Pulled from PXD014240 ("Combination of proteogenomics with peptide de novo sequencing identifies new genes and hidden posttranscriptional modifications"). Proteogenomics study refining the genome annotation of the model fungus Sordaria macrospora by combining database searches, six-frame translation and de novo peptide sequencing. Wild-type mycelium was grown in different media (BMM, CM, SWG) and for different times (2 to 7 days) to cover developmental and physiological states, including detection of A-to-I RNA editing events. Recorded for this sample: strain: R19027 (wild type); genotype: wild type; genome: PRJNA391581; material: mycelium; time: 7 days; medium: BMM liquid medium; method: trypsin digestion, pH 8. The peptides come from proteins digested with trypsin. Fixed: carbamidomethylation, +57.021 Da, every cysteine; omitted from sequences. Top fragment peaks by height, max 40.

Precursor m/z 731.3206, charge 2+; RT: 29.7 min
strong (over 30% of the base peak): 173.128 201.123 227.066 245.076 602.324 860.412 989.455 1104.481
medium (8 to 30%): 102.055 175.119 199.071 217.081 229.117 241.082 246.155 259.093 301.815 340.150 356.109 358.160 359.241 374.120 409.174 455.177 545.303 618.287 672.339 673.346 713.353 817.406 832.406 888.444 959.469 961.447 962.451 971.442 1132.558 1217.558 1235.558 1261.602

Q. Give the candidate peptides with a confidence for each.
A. EDLDEEEGGELAR (confident, 99%)

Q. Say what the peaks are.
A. 102.055 a1 | 175.119 y1 | 201.123 internal-DL-CO | 217.081 a2 | 227.066 b2-H2O | 229.117 internal-DL | 241.082 internal-EE-H2O | 245.076 b2 | 246.155 y2 | 259.093 internal-EE | 340.150 b3-H2O | 356.109 internal-DEE-H2O | 358.160 b3 | 359.241 y3 | 374.120 internal-DEE | 455.177 b4-H2O | 545.303 y5 | 602.324 y6 | 713.353 y7-H2O | 860.412 y8 | 971.442 y9-H2O | 989.455 y9 | 1104.481 y10 | 1217.558 y11

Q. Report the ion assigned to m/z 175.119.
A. The annotation at m/z 175.119 is y1, which stands for the last residue (R), charge 1+.

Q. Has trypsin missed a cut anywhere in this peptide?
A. The peptide contains none.

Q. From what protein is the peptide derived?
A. HIT domain-containing protein (SMACR_01091, A0A8S8ZLZ9), residues 189 to 201.

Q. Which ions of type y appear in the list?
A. y1, y2, y3, y5, y6, y8, y9, y10 and y11.